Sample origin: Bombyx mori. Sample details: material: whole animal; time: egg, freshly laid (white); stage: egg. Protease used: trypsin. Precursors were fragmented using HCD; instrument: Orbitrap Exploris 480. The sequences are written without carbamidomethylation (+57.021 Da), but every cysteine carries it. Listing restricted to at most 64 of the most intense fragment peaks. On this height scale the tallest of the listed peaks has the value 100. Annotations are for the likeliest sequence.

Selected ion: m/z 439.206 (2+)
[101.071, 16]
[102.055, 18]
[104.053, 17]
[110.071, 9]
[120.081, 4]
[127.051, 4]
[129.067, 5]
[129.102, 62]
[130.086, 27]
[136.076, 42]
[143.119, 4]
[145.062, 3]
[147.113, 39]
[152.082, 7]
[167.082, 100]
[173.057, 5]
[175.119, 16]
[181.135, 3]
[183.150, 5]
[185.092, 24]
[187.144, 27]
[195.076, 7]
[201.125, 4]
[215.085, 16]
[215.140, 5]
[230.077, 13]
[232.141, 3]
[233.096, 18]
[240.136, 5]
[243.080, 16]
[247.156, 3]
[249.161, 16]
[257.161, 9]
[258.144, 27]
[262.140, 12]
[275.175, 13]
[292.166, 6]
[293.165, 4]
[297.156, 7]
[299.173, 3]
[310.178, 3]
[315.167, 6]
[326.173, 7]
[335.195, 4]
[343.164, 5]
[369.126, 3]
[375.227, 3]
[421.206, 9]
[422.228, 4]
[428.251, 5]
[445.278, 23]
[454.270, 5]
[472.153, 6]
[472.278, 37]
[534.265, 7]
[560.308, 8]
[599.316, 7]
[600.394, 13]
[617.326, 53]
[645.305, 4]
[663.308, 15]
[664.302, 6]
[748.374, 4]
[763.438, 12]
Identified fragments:
147.11 y1 +K
275.18 y2 +Q
445.28 y4 +GL
560.31 y5 +D
617.33 y6 +G
748.37 y7 +M
129.10 y1-H2O
130.09 y1-NH3
257.16 y2-H2O
258.14 y2-NH3
428.25 y4-NH3
599.32 y6-H2O
243.08 b2-H2O
472.15 b5-H2O
102.06 a1
233.10 a2
230.08 int. GDG
299.17 int. GLQ
343.16 int. GDGL
101.07 immonium Q
104.05 immonium M
Hits:
1. EMGDGLQK (secure)
PTMs: none; Matched intensity: 44%; Bonds covered: 6 of 7; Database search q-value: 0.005; Taxon: Bombyx mori; Order taken from the database: G5-L6